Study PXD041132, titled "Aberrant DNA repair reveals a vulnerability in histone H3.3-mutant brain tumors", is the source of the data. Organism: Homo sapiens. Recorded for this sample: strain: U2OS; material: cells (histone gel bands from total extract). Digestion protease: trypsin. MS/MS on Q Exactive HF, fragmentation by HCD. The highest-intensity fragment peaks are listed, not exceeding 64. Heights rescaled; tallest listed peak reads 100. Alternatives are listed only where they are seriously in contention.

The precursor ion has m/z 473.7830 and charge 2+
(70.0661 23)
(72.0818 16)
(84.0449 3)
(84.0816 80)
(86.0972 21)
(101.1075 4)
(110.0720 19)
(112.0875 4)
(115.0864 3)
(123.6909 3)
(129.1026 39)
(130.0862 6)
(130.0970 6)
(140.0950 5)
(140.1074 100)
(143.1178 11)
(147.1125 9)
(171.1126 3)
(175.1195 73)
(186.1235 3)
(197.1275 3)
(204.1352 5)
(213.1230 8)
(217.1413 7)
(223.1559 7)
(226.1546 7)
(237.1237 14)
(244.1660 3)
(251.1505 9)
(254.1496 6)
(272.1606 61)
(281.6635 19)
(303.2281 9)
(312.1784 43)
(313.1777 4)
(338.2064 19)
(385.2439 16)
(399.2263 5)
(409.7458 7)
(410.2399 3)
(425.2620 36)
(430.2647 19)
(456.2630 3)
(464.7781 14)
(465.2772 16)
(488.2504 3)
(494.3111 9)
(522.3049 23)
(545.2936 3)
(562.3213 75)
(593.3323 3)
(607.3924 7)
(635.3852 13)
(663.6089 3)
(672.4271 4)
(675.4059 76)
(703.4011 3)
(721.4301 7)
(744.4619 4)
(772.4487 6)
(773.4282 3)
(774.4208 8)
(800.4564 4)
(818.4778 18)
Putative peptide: SK[+56.0262]LHIHR, 90%
Modifications: propionylation on K2
Elemental formula: C42H71N15O10
Calculated monoisotopic mass: 945.5508 Da
Precursor mass error: +0.6 ppm
Bond coverage: 6 of 6
From protein: OCIA domain-containing protein 2 (OCIAD2, Q56VL3)
Position in protein: 30-36
Protein's organism: Homo sapiens
Measured neutral mass: 945.551 Da
Order taken from the database: none
Marked peaks: 675.4059 is y5 | 562.3213 is y4 | 175.1195 is y1 | 272.1606 is b2 | 312.1784 is y2 | 425.2620 is y3 | 522.3049 is b4 | 86.0972 is imm. L/I | 281.6635 is y4^2 | 110.0720 is imm. H | 338.2064 is y5^2 | 430.2647 is y6^2 | 385.2439 is b3 | 464.7781 is p-H2O^2 | 635.3852 is b5 | 494.3111 is a4 | 251.1505 is int(LH) | 223.1559 is int(LH-CO) | 607.3924 is a5 | 772.4487 is b6 | 254.1496 is b2-H2O | 112.0875 is imm. R-NH3 | 545.2936 is y4-NH3 | 244.1660 is a2